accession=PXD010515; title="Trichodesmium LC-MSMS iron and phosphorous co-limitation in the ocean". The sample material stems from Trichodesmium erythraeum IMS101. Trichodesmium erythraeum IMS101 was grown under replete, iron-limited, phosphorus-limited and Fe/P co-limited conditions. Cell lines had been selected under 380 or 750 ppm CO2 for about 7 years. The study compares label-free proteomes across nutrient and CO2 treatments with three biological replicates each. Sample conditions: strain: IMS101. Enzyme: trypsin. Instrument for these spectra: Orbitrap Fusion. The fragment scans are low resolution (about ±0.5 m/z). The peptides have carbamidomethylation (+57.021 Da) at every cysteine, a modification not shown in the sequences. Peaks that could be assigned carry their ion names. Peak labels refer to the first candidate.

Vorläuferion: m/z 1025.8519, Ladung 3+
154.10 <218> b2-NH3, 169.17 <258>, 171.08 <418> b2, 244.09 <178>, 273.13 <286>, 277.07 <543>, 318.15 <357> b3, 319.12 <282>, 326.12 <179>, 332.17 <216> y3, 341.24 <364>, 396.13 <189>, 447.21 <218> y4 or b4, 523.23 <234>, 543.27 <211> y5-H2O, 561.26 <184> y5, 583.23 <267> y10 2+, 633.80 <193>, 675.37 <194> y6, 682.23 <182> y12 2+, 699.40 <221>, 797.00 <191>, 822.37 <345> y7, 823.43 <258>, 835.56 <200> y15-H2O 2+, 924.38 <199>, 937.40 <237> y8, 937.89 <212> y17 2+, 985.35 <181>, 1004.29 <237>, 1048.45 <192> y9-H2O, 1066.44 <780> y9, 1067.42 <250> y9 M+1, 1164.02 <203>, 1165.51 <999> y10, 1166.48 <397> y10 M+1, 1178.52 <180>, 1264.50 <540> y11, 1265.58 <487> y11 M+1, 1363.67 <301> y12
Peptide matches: {"GLFEPAINFGVGEGPNIVVVEDFNNDGKK": "90%"}
Chemical formula: C139H211N35O44; Monoisotopic mass: 3074.5349 Da; Intensity explained: 63%; Bond coverage: 12 of 28; Species: Trichodesmium erythraeum; Order taken from the database: G1-L2, E4-G12, E13-I17, N25-D26, G27-K29